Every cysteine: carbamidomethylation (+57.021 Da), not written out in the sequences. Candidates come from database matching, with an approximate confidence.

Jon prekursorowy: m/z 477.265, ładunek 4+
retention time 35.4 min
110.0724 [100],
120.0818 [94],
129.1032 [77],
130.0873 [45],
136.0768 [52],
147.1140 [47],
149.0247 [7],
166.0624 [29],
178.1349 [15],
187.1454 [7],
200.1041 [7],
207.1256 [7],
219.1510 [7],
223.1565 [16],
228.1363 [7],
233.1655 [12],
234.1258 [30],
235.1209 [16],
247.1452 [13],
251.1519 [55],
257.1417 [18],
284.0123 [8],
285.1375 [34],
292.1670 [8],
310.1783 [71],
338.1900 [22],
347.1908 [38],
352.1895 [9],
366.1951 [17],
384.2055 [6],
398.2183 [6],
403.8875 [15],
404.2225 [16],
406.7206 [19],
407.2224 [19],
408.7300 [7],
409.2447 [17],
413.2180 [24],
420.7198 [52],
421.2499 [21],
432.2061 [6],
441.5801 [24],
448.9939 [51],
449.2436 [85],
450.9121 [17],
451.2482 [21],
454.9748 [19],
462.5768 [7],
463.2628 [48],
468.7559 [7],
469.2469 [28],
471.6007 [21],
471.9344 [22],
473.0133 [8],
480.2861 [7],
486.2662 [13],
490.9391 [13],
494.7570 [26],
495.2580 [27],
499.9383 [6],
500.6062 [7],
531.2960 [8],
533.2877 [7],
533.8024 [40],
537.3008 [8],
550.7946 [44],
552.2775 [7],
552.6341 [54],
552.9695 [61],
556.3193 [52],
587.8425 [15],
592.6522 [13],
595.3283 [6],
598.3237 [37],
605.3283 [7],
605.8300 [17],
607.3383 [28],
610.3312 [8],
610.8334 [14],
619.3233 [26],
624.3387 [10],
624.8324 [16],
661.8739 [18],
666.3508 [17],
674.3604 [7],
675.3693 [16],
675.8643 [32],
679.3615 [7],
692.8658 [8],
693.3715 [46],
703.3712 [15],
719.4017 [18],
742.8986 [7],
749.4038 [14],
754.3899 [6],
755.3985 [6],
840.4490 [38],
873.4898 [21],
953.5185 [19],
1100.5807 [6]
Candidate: LHSRPQPHIFHFVYK
ID confidence: confident
Mods: none; Formula: C92H132N26O19
Identified fragments: Imm-H at 110.0724, Imm-F at 120.0818, y1-H2O at 129.1032, y1-NH3 at 130.0873, Imm-Y at 136.0768, y1 at 147.1140, internal-PH-CO at 207.1256, internal-FV-CO at 219.1510, a2 at 223.1565, internal-PH at 235.1209, internal-FV at 247.1452, b2 at 251.1519, internal-FH-CO at 257.1417, internal-FH at 285.1375, y2-H2O at 292.1670, y2 at 310.1783, b3 at 338.1900, y5^2 at 347.1908, internal-HFV at 384.2055, internal-HIF at 398.2183, b7^2 at 408.7300, y3 at 409.2447, y6^2 at 420.7198, internal-FHF at 432.2061, y14^4 at 448.9939, y14^4+i at 449.2436, b11^3 at 450.9121, b11^3+i at 451.2482, y7-NH3^2 at 468.7559, precursor-NH3^4 at 473.0133, b12^3 at 499.9383, b9^2 at 533.8024, y13^3 at 552.6341, y13^3+i at 552.9695, y4 at 556.3193, y14^3 at 598.3237, b10^2 at 607.3383, b11^2 at 675.8643, y5 at 693.3715, b6 at 719.4017, b12^2 at 749.4038, y6 at 840.4490, b8 at 953.5185

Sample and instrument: Sampled organism(s): Homo sapiens. These are HCD spectra.